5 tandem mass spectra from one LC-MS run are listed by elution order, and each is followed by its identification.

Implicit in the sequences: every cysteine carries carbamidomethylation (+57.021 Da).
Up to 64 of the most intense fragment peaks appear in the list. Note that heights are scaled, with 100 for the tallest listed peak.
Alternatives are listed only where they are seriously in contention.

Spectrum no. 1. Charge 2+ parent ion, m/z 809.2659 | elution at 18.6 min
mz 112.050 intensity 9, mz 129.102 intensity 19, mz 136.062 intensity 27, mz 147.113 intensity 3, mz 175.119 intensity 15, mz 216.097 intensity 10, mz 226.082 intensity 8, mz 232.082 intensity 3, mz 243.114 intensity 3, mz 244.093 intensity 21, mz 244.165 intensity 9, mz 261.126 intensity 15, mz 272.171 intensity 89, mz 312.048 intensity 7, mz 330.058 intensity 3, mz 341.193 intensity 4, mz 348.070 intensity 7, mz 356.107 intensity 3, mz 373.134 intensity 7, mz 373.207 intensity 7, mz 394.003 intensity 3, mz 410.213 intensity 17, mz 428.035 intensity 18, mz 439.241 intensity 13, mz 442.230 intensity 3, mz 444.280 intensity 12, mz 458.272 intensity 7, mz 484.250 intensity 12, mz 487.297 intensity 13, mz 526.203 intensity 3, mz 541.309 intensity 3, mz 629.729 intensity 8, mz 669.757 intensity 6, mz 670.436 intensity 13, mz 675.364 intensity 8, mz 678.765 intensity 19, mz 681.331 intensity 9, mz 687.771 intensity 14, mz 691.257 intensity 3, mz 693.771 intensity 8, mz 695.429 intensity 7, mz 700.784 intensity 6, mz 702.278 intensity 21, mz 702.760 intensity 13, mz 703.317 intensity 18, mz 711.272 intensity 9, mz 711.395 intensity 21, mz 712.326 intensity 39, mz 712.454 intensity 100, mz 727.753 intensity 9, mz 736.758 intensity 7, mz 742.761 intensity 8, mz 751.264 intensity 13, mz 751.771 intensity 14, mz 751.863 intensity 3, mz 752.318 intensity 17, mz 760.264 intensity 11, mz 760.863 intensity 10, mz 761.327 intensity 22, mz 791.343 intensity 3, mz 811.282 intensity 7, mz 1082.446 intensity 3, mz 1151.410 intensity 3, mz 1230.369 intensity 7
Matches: {"NEEDEGHS[Phospho]NSS[Phospho]PR": "85%", "NEEDEGHSNS[Phospho]S[Phospho]PR": "10%"}
The site of the modification is ambiguous.
Explained intensity: 20% | Bonds covered: 6 of 12
Ions assigned, assuming the first:
mz 112.050 intensity 9 (unassigned), mz 129.102 intensity 19 (unassigned), mz 136.062 intensity 27 (unassigned), mz 147.113 intensity 3 (unassigned), mz 175.119 intensity 15 (y1), mz 216.097 intensity 10 (a2), mz 226.082 intensity 8 (b2-H2O), mz 232.082 intensity 3 (unassigned), mz 243.114 intensity 3 (unassigned), mz 244.093 intensity 21 (b2), mz 244.165 intensity 9 (unassigned), mz 261.126 intensity 15 (unassigned), mz 272.171 intensity 89 (y2), mz 312.048 intensity 7 (unassigned), mz 330.058 intensity 3 (unassigned), mz 341.193 intensity 4 (y3-H3PO4), mz 348.070 intensity 7 (unassigned), mz 356.107 intensity 3 (b3-NH3), mz 373.134 intensity 7 (b3), mz 373.207 intensity 7 (unassigned), mz 394.003 intensity 3 (unassigned), mz 410.213 intensity 17 (unassigned), mz 428.035 intensity 18 (unassigned), mz 439.241 intensity 13 (unassigned), mz 442.230 intensity 3 (unassigned), mz 444.280 intensity 12 (unassigned), mz 458.272 intensity 7 (unassigned), mz 484.250 intensity 12 (unassigned), mz 487.297 intensity 13 (unassigned), mz 526.203 intensity 3 (y4), mz 541.309 intensity 3 (unassigned), mz 629.729 intensity 8 (unassigned), mz 669.757 intensity 6 (unassigned), mz 670.436 intensity 13 (unassigned), mz 675.364 intensity 8 (unassigned), mz 678.765 intensity 19 (unassigned), mz 681.331 intensity 9 (unassigned), mz 687.771 intensity 14 (unassigned), mz 691.257 intensity 3 (unassigned), mz 693.771 intensity 8 (unassigned), mz 695.429 intensity 7 (unassigned), mz 700.784 intensity 6 (unassigned), mz 702.278 intensity 21 (unassigned), mz 702.760 intensity 13 (unassigned), mz 703.317 intensity 18 (unassigned), mz 711.272 intensity 9 (unassigned), mz 711.395 intensity 21 (unassigned), mz 712.326 intensity 39 (unassigned), mz 712.454 intensity 100 (unassigned), mz 727.753 intensity 9 (unassigned), mz 736.758 intensity 7 (unassigned), mz 742.761 intensity 8 (unassigned), mz 751.264 intensity 13 (unassigned), mz 751.771 intensity 14 (unassigned), mz 751.863 intensity 3 (unassigned), mz 752.318 intensity 17 (unassigned), mz 760.264 intensity 11 (unassigned), mz 760.863 intensity 10 (unassigned), mz 761.327 intensity 22 (unassigned), mz 791.343 intensity 3 (unassigned), mz 811.282 intensity 7 (b7), mz 1082.446 intensity 3 (unassigned), mz 1151.410 intensity 3 (unassigned), mz 1230.369 intensity 7 (unassigned)

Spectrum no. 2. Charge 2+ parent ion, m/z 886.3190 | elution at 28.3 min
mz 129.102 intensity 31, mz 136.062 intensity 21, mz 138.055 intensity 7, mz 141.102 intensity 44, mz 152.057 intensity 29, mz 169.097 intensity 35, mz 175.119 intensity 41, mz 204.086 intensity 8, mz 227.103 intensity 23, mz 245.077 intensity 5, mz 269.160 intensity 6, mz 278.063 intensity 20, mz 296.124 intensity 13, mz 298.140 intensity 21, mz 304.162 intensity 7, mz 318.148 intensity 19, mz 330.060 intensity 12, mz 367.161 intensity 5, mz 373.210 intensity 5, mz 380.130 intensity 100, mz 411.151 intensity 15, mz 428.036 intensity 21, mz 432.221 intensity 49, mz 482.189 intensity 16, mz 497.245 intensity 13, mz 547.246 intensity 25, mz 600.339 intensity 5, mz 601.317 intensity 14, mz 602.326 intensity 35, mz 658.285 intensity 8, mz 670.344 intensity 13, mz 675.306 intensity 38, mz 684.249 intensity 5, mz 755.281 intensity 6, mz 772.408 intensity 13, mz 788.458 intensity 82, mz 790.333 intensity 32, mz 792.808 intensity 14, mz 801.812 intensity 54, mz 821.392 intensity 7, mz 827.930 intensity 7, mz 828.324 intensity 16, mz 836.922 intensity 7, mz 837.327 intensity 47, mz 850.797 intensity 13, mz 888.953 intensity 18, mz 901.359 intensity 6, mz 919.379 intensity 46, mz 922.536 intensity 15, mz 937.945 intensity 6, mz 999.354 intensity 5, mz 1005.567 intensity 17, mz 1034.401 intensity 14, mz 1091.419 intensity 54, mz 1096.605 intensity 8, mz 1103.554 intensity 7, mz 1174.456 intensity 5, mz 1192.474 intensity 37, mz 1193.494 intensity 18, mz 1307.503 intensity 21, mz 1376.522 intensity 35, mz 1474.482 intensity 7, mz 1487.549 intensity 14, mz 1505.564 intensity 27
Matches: {"APES[Phospho]DTGDEDQDQER": "99%"}
Explained intensity: 53% | Bonds covered: 14 of 14
Ions assigned:
mz 129.102 intensity 31 (unassigned), mz 136.062 intensity 21 (unassigned), mz 138.055 intensity 7 (unassigned), mz 141.102 intensity 44 (a2), mz 152.057 intensity 29 (unassigned), mz 169.097 intensity 35 (b2), mz 175.119 intensity 41 (y1), mz 204.086 intensity 8 (unassigned), mz 227.103 intensity 23 (int PE), mz 245.077 intensity 5 (int DE), mz 269.160 intensity 6 (unassigned), mz 278.063 intensity 20 (unassigned), mz 296.124 intensity 13 (unassigned), mz 298.140 intensity 21 (b3), mz 304.162 intensity 7 (y2), mz 318.148 intensity 19 (unassigned), mz 330.060 intensity 12 (unassigned), mz 367.161 intensity 5 (b4-H3PO4), mz 373.210 intensity 5 (unassigned), mz 380.130 intensity 100 (unassigned), mz 411.151 intensity 15 (unassigned), mz 428.036 intensity 21 (unassigned), mz 432.221 intensity 49 (y3), mz 482.189 intensity 16 (b5-H3PO4), mz 497.245 intensity 13 (unassigned), mz 547.246 intensity 25 (y4), mz 600.339 intensity 5 (unassigned), mz 601.317 intensity 14 (unassigned), mz 602.326 intensity 35 (unassigned), mz 658.285 intensity 8 (y5-NH3), mz 670.344 intensity 13 (unassigned), mz 675.306 intensity 38 (y5), mz 684.249 intensity 5 (unassigned), mz 755.281 intensity 6 (b8-H3PO4), mz 772.408 intensity 13 (unassigned), mz 788.458 intensity 82 (unassigned), mz 790.333 intensity 32 (y6), mz 792.808 intensity 14 (unassigned), mz 801.812 intensity 54 (y14-H3PO4++), mz 821.392 intensity 7 (unassigned), mz 827.930 intensity 7 (unassigned), mz 828.324 intensity 16 (unassigned), mz 836.922 intensity 7 (unassigned), mz 837.327 intensity 47 (precursor-H3PO4++), mz 850.797 intensity 13 (y14++), mz 888.953 intensity 18 (unassigned), mz 901.359 intensity 6 (y7-H2O), mz 919.379 intensity 46 (y7), mz 922.536 intensity 15 (unassigned), mz 937.945 intensity 6 (unassigned), mz 999.354 intensity 5 (b10-H3PO4), mz 1005.567 intensity 17 (unassigned), mz 1034.401 intensity 14 (y8), mz 1091.419 intensity 54 (y9), mz 1096.605 intensity 8 (unassigned), mz 1103.554 intensity 7 (unassigned), mz 1174.456 intensity 5 (y10-H2O), mz 1192.474 intensity 37 (y10), mz 1193.494 intensity 18 (unassigned), mz 1307.503 intensity 21 (y11), mz 1376.522 intensity 35 (y12-H3PO4), mz 1474.482 intensity 7 (y12), mz 1487.549 intensity 14 (unassigned), mz 1505.564 intensity 27 (y13-H3PO4)

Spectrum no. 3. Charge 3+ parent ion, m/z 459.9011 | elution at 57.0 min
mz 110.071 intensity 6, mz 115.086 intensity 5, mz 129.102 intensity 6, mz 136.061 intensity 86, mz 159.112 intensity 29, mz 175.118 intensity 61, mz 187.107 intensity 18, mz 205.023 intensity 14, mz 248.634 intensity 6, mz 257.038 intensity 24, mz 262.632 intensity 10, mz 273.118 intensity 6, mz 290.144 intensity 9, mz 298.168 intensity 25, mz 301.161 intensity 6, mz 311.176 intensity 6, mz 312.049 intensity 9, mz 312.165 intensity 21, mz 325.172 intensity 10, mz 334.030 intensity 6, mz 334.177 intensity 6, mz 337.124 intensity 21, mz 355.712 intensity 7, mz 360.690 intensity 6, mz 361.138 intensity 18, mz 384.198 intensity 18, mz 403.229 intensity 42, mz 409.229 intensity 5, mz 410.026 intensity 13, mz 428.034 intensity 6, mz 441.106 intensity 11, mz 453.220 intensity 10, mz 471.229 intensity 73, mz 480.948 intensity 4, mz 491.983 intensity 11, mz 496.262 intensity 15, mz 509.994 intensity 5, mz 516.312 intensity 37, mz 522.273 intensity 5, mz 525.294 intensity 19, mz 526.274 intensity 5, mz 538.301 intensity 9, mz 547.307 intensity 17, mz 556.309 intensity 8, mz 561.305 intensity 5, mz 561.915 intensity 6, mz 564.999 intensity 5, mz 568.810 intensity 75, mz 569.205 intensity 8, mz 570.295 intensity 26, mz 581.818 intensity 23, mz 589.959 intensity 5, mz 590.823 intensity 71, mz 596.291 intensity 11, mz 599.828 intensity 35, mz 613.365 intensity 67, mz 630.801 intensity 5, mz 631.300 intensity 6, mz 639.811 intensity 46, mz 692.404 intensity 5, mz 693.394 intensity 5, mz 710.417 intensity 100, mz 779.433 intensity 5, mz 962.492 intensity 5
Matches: {"VSGRTS[Phospho]PPLLDR": "95%"}
Explained intensity: 47% | Bonds covered: 8 of 11
Ions assigned:
mz 110.071 intensity 6 (unassigned), mz 115.086 intensity 5 (unassigned), mz 129.102 intensity 6 (unassigned), mz 136.061 intensity 86 (unassigned), mz 159.112 intensity 29 (a2), mz 175.118 intensity 61 (y1), mz 187.107 intensity 18 (b2), mz 205.023 intensity 14 (unassigned), mz 248.634 intensity 6 (unassigned), mz 257.038 intensity 24 (unassigned), mz 262.632 intensity 10 (unassigned), mz 273.118 intensity 6 (y2-NH3), mz 290.144 intensity 9 (y2), mz 298.168 intensity 25 (unassigned), mz 301.161 intensity 6 (int SGR), mz 311.176 intensity 6 (unassigned), mz 312.049 intensity 9 (unassigned), mz 312.165 intensity 21 (unassigned), mz 325.172 intensity 10 (unassigned), mz 334.030 intensity 6 (unassigned), mz 334.177 intensity 6 (b7-H3PO4++), mz 337.124 intensity 21 (unassigned), mz 355.712 intensity 7 (y6++), mz 360.690 intensity 6 (unassigned), mz 361.138 intensity 18 (unassigned), mz 384.198 intensity 18 (unassigned), mz 403.229 intensity 42 (y3), mz 409.229 intensity 5 (unassigned), mz 410.026 intensity 13 (unassigned), mz 428.034 intensity 6 (unassigned), mz 441.106 intensity 11 (unassigned), mz 453.220 intensity 10 (unassigned), mz 471.229 intensity 73 (unassigned), mz 480.948 intensity 4 (unassigned), mz 491.983 intensity 11 (unassigned), mz 496.262 intensity 15 (unassigned), mz 509.994 intensity 5 (unassigned), mz 516.312 intensity 37 (y4), mz 522.273 intensity 5 (unassigned), mz 525.294 intensity 19 (unassigned), mz 526.274 intensity 5 (unassigned), mz 538.301 intensity 9 (unassigned), mz 547.307 intensity 17 (y10-H3PO4++), mz 556.309 intensity 8 (unassigned), mz 561.305 intensity 5 (unassigned), mz 561.915 intensity 6 (unassigned), mz 564.999 intensity 5 (unassigned), mz 568.810 intensity 75 (unassigned), mz 569.205 intensity 8 (unassigned), mz 570.295 intensity 26 (b6-H3PO4), mz 581.818 intensity 23 (unassigned), mz 589.959 intensity 5 (unassigned), mz 590.823 intensity 71 (y11-H3PO4++), mz 596.291 intensity 11 (y10++), mz 599.828 intensity 35 (unassigned), mz 613.365 intensity 67 (y5), mz 630.801 intensity 5 (y11-H2O++), mz 631.300 intensity 6 (y11-NH3++), mz 639.811 intensity 46 (y11++), mz 692.404 intensity 5 (y6-H2O), mz 693.394 intensity 5 (y6-NH3), mz 710.417 intensity 100 (y6), mz 779.433 intensity 5 (y7-H3PO4), mz 962.492 intensity 5 (unassigned)

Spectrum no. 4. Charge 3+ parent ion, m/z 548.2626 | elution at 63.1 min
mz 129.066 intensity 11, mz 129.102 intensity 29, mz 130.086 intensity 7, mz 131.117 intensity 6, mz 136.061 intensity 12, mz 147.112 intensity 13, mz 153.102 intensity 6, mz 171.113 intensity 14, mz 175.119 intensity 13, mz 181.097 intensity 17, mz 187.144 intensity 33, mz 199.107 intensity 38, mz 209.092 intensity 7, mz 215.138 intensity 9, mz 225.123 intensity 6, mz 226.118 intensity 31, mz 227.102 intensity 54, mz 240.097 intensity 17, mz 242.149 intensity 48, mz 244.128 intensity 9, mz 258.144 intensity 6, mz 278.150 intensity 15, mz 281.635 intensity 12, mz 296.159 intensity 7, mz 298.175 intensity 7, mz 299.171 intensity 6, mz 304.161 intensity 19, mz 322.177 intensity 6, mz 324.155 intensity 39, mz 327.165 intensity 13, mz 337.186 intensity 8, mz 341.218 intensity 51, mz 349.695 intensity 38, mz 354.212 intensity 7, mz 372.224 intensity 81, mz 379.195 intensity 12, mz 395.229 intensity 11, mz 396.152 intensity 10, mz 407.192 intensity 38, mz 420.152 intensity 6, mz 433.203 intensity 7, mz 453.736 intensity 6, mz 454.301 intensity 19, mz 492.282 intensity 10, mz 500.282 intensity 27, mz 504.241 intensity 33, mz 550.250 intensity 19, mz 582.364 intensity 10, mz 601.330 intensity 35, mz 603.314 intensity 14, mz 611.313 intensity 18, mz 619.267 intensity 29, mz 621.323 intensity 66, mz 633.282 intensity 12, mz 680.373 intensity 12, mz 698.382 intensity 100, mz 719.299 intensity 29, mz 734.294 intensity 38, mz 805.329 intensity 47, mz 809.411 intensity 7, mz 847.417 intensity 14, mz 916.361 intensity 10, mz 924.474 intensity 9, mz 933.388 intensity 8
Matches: {"TIT[Phospho]PPEPEPTGAPQK": "90%", "T[Phospho]ITPPEPEPTGAPQK": "10%"}
The site of the modification is ambiguous.
Explained intensity: 49% | Bonds covered: 8 of 14
Ions assigned, assuming the first:
mz 129.066 intensity 11 (unassigned), mz 129.102 intensity 29 (y1-H2O), mz 130.086 intensity 7 (y1-NH3), mz 131.117 intensity 6 (unassigned), mz 136.061 intensity 12 (unassigned), mz 147.112 intensity 13 (y1), mz 153.102 intensity 6 (unassigned), mz 171.113 intensity 14 (unassigned), mz 175.119 intensity 13 (unassigned), mz 181.097 intensity 17 (unassigned), mz 187.144 intensity 33 (a2), mz 199.107 intensity 38 (unassigned), mz 209.092 intensity 7 (unassigned), mz 215.138 intensity 9 (b2), mz 225.123 intensity 6 (unassigned), mz 226.118 intensity 31 (int GAP), mz 227.102 intensity 54 (unassigned), mz 240.097 intensity 17 (unassigned), mz 242.149 intensity 48 (unassigned), mz 244.128 intensity 9 (unassigned), mz 258.144 intensity 6 (y2-NH3), mz 278.150 intensity 15 (unassigned), mz 281.635 intensity 12 (unassigned), mz 296.159 intensity 7 (unassigned), mz 298.175 intensity 7 (b3-H3PO4), mz 299.171 intensity 6 (unassigned), mz 304.161 intensity 19 (unassigned), mz 322.177 intensity 6 (unassigned), mz 324.155 intensity 39 (int PPE), mz 327.165 intensity 13 (int PTGA), mz 337.186 intensity 8 (unassigned), mz 341.218 intensity 51 (unassigned), mz 349.695 intensity 38 (y7++), mz 354.212 intensity 7 (y3-H2O), mz 372.224 intensity 81 (y3), mz 379.195 intensity 12 (unassigned), mz 395.229 intensity 11 (b4-H3PO4), mz 396.152 intensity 10 (b3), mz 407.192 intensity 38 (unassigned), mz 420.152 intensity 6 (unassigned), mz 433.203 intensity 7 (unassigned), mz 453.736 intensity 6 (y9-H2O++), mz 454.301 intensity 19 (unassigned), mz 492.282 intensity 10 (b5-H3PO4), mz 500.282 intensity 27 (y5), mz 504.241 intensity 33 (unassigned), mz 550.250 intensity 19 (int PPEPE), mz 582.364 intensity 10 (unassigned), mz 601.330 intensity 35 (y6), mz 603.314 intensity 14 (unassigned), mz 611.313 intensity 18 (unassigned), mz 619.267 intensity 29 (unassigned), mz 621.323 intensity 66 (b6-H3PO4), mz 633.282 intensity 12 (unassigned), mz 680.373 intensity 12 (y7-H2O), mz 698.382 intensity 100 (y7), mz 719.299 intensity 29 (b6), mz 734.294 intensity 38 (unassigned), mz 805.329 intensity 47 (unassigned), mz 809.411 intensity 7 (y8-H2O), mz 847.417 intensity 14 (b8-H3PO4), mz 916.361 intensity 10 (unassigned), mz 924.474 intensity 9 (y9), mz 933.388 intensity 8 (unassigned)
Probable co-eluting peptide: IQVLQQQADDAEER/3 at m/z 548.28, with y1 175.119 | b2 242.149 | y2 304.161 | b3 341.218 | y3 433.203 | b4 454.301 | y4 504.241 | b5 582.364 | y5 619.267 | y6 734.294 | y7 805.329 | y8 933.388

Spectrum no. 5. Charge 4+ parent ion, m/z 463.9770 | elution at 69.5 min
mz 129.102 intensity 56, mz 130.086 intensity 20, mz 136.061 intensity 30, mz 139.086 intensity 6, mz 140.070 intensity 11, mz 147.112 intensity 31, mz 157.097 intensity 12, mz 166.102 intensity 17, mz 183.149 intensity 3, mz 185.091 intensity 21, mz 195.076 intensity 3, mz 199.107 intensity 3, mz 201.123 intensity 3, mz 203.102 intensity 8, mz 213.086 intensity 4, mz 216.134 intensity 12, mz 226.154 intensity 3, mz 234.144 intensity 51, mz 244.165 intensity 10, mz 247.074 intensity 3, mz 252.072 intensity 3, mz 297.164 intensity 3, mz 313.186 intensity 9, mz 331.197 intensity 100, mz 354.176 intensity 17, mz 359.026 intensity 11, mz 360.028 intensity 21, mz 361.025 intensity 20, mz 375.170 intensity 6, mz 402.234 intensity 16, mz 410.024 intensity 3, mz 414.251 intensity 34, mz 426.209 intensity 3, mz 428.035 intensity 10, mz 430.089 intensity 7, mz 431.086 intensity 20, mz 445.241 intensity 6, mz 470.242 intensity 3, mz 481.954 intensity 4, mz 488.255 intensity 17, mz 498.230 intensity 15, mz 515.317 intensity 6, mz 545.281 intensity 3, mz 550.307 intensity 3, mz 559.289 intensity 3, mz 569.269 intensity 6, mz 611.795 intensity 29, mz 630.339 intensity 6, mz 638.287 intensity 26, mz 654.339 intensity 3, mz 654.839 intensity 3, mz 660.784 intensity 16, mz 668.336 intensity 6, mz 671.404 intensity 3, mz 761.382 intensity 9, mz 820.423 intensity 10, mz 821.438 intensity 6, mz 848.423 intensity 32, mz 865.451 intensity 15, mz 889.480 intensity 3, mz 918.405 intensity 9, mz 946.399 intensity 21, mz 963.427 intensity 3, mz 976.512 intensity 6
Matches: {"ETERAS[Phospho]PIKMDLAPSK": "85%", "ET[Phospho]ERASPIKMDLAPSK": "10%"}
The site of the modification is ambiguous.
Explained intensity: 55% | Bonds covered: 9 of 15
Ions assigned, assuming the first:
mz 129.102 intensity 56 (y1-H2O), mz 130.086 intensity 20 (y1-NH3), mz 136.061 intensity 30 (unassigned), mz 139.086 intensity 6 (unassigned), mz 140.070 intensity 11 (unassigned), mz 147.112 intensity 31 (y1), mz 157.097 intensity 12 (y3-H2O++), mz 166.102 intensity 17 (y3++), mz 183.149 intensity 3 (unassigned), mz 185.091 intensity 21 (int PS), mz 195.076 intensity 3 (unassigned), mz 199.107 intensity 3 (unassigned), mz 201.123 intensity 3 (unassigned), mz 203.102 intensity 8 (a2), mz 213.086 intensity 4 (b2-H2O), mz 216.134 intensity 12 (y2-H2O), mz 226.154 intensity 3 (unassigned), mz 234.144 intensity 51 (y2), mz 244.165 intensity 10 (unassigned), mz 247.074 intensity 3 (int MD), mz 252.072 intensity 3 (unassigned), mz 297.164 intensity 3 (y8+++), mz 313.186 intensity 9 (y3-H2O), mz 331.197 intensity 100 (y3), mz 354.176 intensity 17 (unassigned), mz 359.026 intensity 11 (unassigned), mz 360.028 intensity 21 (unassigned), mz 361.025 intensity 20 (unassigned), mz 375.170 intensity 6 (int KMD), mz 402.234 intensity 16 (y4), mz 410.024 intensity 3 (unassigned), mz 414.251 intensity 34 (unassigned), mz 426.209 intensity 3 (unassigned), mz 428.035 intensity 10 (unassigned), mz 430.089 intensity 7 (unassigned), mz 431.086 intensity 20 (unassigned), mz 445.241 intensity 6 (y8++), mz 470.242 intensity 3 (unassigned), mz 481.954 intensity 4 (unassigned), mz 488.255 intensity 17 (int IKMD), mz 498.230 intensity 15 (b4-H2O), mz 515.317 intensity 6 (y5), mz 545.281 intensity 3 (unassigned), mz 550.307 intensity 3 (y10++), mz 559.289 intensity 3 (unassigned), mz 569.269 intensity 6 (b5-H2O), mz 611.795 intensity 29 (unassigned), mz 630.339 intensity 6 (y6), mz 638.287 intensity 26 (unassigned), mz 654.339 intensity 3 (unassigned), mz 654.839 intensity 3 (unassigned), mz 660.784 intensity 16 (b11-H2O++), mz 668.336 intensity 6 (unassigned), mz 671.404 intensity 3 (unassigned), mz 761.382 intensity 9 (y7), mz 820.423 intensity 10 (unassigned), mz 821.438 intensity 6 (unassigned), mz 848.423 intensity 32 (unassigned), mz 865.451 intensity 15 (unassigned), mz 889.480 intensity 3 (y8), mz 918.405 intensity 9 (unassigned), mz 946.399 intensity 21 (b8-H2O), mz 963.427 intensity 3 (unassigned), mz 976.512 intensity 6 (unassigned)

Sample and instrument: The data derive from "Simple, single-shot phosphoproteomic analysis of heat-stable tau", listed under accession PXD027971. Organisms in this study: Macaca mulatta and Rattus norvegicus. Recorded for this sample: material: dorsolateral prefrontal cortex; time: 7 years of age; age group: young; extract: heat-stable fraction, TiO2 phosphopeptide enrichment. The protein sample was treated with trypsin for digestion. The instrument was Q Exactive.